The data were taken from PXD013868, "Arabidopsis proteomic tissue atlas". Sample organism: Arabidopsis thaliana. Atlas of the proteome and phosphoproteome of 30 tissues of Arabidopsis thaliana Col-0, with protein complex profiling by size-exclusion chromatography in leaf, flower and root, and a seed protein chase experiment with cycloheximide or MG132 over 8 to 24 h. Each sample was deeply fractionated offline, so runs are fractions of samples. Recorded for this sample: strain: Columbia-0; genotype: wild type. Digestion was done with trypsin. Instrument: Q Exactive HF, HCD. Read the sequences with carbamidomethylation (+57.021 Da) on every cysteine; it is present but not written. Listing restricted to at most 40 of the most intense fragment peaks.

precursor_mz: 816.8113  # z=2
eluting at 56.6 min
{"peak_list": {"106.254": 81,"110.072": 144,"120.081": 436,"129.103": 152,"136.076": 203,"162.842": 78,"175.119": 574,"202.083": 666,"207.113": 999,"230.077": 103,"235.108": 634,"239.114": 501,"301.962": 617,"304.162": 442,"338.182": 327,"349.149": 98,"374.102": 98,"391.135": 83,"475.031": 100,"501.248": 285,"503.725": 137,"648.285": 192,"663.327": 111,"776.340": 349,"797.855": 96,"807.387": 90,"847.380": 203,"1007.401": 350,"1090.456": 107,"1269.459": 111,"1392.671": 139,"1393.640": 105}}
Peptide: SFEDM(+15.99)CAQM(+15.99)YYR (0.99)
Calculated monoisotopic mass: 1631.6055 Da | Error: +1.6 ppm | Matched intensity: 54% | Backbone bonds with an ion: 9 of 11 | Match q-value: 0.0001 | Precursor neutral mass: 1631.608 Da | Order not shown by the fragments: S1-F2, D4-M5
Assigned peaks:
  175.119 y1
  338.182 y2
  501.248 y3
  648.285 y4
  776.340 y5
  847.380 y6
  1007.401 y7
  1269.459 y9
  235.108 b2
  207.113 a2
  120.081 imm F
  136.076 imm Y